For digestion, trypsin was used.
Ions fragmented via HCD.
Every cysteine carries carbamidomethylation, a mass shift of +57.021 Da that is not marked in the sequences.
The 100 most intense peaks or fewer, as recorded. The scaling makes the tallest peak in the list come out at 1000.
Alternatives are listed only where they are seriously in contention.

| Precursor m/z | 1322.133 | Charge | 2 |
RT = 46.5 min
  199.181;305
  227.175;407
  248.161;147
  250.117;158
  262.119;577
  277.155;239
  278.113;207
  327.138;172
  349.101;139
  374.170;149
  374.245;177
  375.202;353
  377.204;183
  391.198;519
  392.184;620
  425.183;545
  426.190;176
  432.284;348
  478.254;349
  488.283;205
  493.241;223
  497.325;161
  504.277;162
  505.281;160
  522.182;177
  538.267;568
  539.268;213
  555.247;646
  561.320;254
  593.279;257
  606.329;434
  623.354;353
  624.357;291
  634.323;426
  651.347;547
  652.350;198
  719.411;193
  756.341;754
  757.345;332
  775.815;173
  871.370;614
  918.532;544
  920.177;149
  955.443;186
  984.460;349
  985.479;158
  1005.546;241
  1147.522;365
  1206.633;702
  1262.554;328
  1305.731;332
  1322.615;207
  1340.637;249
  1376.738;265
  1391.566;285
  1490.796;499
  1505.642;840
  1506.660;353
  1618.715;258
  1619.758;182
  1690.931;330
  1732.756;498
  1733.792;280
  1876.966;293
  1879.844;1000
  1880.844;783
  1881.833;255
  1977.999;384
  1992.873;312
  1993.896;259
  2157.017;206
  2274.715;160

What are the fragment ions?
ion	m/z
y(15)	1879.844
y(12)	1505.642
y(15) isotope	1880.844
y(6)	756.341
internal YLDY	555.247
internal DYL	392.184
y(7)	871.370
internal FN	262.119
internal LFNY	538.267
b(5)	651.347
internal FNY	425.183
internal NYI	391.198
y(14)	1732.756
b(5)-NH3	634.323
b(2)	227.175
y(9)	1147.522
a(5)	623.354
internal LFN	375.202
y(4)	478.254
y(8)	984.460
y(6) isotope	757.345
y(10)	1262.554
y(16)	1992.873
a(2)	199.181
a(5) isotope	624.357
y(11)	1391.566
y(13)	1618.715
y(5)	593.279
y(15) 2nd isotope	1881.833
internal YI	277.155
internal LFNY isotope	539.268
internal NY	278.113
b(4)	488.283
b(5) isotope	652.350
y(3)	377.204
internal NEDY	522.182
b(3)	374.245
internal FNY isotope	426.190
internal NY-CO	250.117

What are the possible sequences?
LLFNYIFNLNEDYLDYDTTEK
Reliability: very high, 99%
Not ruled out: none in contention

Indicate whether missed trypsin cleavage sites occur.
No.

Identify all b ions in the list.
b2, b3, b4 and b5.

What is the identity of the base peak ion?
The signal at m/z 1879.844 corresponds to y(15), namely the last 15 residues (FNLNEDYLDYDTTEK), charge 1+.